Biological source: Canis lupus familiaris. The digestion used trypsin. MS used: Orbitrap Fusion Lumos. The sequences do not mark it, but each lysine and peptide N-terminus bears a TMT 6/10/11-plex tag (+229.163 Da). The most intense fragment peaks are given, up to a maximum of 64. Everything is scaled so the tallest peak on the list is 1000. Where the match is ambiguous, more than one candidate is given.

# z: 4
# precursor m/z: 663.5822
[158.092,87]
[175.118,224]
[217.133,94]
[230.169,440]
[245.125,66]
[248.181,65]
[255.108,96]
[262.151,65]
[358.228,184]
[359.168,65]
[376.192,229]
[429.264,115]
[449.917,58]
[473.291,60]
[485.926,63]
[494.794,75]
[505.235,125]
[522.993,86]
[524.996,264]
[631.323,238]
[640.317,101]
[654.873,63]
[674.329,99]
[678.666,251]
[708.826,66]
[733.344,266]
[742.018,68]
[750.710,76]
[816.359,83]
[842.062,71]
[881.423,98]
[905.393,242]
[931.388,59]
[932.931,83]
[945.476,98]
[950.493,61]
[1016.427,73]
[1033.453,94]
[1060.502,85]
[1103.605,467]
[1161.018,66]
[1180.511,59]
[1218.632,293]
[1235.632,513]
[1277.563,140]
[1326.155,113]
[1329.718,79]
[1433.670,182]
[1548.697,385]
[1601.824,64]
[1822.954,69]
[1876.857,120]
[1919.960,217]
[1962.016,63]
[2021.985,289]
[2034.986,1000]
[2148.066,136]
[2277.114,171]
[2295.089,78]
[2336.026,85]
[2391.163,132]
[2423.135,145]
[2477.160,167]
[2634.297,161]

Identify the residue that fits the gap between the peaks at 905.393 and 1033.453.
The gap is 128.060, which matches glutamine (Q), residue mass 128.059.

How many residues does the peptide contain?
Residue count: 19.

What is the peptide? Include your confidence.
QASDKDDRPFQGDDIENSR 0.99

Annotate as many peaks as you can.
158.09 is y1-NH3; 175.12 is y1; 230.17 is tag ion; 245.13 is y2-NH3; 262.15 is y2; 358.23 is b1; 359.17 is y3-NH3; 376.19 is y3; 429.26 is b2; 473.29 is internal-DK; 494.79 is b5^2; 505.24 is y4; 631.32 is b4; 674.33 is y15^3; 678.67 is b14^3; 708.83 is y12-NH3^2; 733.34 is y6; 905.39 is y8; 1016.43 is y9-NH3; 1033.45 is y9; 1103.61 is b6; 1180.51 is y10; 1218.63 is b7; 1277.56 is y11; 1326.16 is parent^2; 1433.67 is y12; 1548.70 is y13; 1601.82 is b10-NH3

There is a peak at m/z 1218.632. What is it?
What appears at m/z 1218.632 is b7, namely the first 7 residues (QASDKDD), charge 1+.

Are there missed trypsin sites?
1, C-terminal to K5.

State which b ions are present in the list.
b1, b2, b4, b5, b6, b7 and b14.